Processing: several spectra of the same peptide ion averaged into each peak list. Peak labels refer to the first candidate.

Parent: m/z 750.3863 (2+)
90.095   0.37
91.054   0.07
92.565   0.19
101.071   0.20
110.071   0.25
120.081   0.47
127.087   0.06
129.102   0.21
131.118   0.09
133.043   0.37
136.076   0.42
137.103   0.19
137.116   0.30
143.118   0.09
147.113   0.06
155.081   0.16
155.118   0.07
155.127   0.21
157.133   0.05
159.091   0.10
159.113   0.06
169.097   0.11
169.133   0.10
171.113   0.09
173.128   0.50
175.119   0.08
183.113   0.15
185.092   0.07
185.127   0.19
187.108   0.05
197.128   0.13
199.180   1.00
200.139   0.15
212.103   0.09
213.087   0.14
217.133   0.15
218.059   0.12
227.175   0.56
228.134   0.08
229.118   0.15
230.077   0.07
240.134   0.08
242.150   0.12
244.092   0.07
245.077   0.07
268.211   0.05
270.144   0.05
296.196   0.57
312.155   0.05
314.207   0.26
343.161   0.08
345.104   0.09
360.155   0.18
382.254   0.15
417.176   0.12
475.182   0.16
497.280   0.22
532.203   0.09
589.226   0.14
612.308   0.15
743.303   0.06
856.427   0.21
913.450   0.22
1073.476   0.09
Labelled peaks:
- y1 +K[+8.0142], 155.13
- y2 +I, 268.21
- y3 +N, 382.25
- y4 +D, 497.28
- y5 +D, 612.31
- y7 +PF, 856.43
- y8 +G, 913.45
- y9 +C[+57.0215], 1073.48
- b2 +LL, 227.18
- b3 +S, 314.21
- y1-18, 137.12
- b3-18, 296.20
- a2, 199.18
- int(DNI), 343.16
- int(DDN), 345.10
- int(PFD), 360.16
- int(GPFD), 417.18
- int(PFDD), 475.18
- int(PFDDN), 589.23
- F immonium, 120.08
- C(cam) immonium, 133.04
Match: LLSLC[+57.0215]GPFDDNIK[+8.0142] (prob. 0.99)
Modified residues: carbamidomethylation on C5 and a heavy SILAC label on K13
Molecular formula: C60[13C]6H106N14[15N]2O21S
Protein: PhoH-like protein (ybeZ, P0A9K3)
Position in protein: 18-30
Order not fixed by the main ion series: P7-F8

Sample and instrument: Source organism: Escherichia coli. These are HCD spectra.